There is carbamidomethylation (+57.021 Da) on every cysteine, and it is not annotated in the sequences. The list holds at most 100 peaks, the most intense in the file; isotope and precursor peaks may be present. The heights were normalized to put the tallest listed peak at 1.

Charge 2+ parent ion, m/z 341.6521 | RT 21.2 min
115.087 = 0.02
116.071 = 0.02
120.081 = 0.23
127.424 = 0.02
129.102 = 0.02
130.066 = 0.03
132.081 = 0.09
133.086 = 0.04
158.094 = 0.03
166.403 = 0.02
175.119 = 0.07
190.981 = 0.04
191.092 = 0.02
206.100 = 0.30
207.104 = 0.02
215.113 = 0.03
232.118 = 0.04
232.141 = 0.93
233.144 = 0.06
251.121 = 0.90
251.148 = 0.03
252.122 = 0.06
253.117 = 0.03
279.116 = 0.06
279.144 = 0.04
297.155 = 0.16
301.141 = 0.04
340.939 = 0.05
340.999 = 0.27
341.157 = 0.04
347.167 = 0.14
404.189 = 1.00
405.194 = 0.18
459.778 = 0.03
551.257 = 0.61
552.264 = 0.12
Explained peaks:
ion	m/z
y1+ +R	175.12
y2+ +G	232.14
y3+ +N(deam)	347.17
y4+ +G	404.19
y5+ +F	551.26
b2+ +MF	279.12
y1-NH3+	158.09
y2-NH3+	215.11
a2+	251.12
F immonium	120.08
y2+ 13C	233.14
a2+ 13C	252.12
y4+ 13C	405.19
y5+ 13C	552.26
ID: MFGN(deam)GR
Probability correct: 99%
PTMs: deamidation on N4
Elemental formula: C28H43N9O9S
Monoisotopic mass: 681.2904 Da
Precursor mass error: -1.2 ppm
Matched intensity: 76%
From protein: General transcription and DNA repair factor IIH helicase/translocase subunit XPB (ERCC3, P19447)
Residues: 327-332
Order not shown by the fragments: none

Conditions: organism=Homo sapiens. Proteolytic enzyme: trypsin. The spectra were recorded with HCD fragmentation.